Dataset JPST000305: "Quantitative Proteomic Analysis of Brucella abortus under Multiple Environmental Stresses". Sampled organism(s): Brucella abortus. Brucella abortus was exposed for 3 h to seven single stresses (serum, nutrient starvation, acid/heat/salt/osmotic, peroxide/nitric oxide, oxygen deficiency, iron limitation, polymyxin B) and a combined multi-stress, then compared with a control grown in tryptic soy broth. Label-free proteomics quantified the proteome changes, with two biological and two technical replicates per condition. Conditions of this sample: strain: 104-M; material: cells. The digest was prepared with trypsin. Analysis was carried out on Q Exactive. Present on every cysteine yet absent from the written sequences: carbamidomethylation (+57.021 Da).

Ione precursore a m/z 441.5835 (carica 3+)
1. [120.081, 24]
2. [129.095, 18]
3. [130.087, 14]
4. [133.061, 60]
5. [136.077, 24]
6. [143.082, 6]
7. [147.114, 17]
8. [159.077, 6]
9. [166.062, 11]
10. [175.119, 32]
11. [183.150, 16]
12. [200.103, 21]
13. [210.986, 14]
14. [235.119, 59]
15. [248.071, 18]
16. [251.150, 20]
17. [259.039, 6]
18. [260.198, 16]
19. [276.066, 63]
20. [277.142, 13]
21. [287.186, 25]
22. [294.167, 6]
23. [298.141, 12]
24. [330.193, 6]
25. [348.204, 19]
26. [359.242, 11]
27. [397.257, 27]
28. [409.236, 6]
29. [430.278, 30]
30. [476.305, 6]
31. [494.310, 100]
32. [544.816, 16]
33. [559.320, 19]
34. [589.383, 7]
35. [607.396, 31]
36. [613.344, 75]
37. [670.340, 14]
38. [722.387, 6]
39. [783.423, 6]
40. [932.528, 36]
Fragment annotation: 613.344 y10²⁺, 235.119 b2, 932.528 y8, 175.119 y1, 430.278 y4, 136.077 imm. Y, 559.320 y5, 544.816 y9²⁺, 359.242 y3, 722.387 y6, 409.236 y7-H2O²⁺
Proposed peptides:
- PHRPIYEAALR 99%
Mods: none
Molecular formula: C60H95N19O15
Monoisotopic mass: 1321.7255 Da
Explained intensity: 34%
Bond coverage: 8 of 10
Protein: Hydrolase, haloacid dehalogenase-like family (BruAb2_0194, Q579P6)
Protein positions: 194-204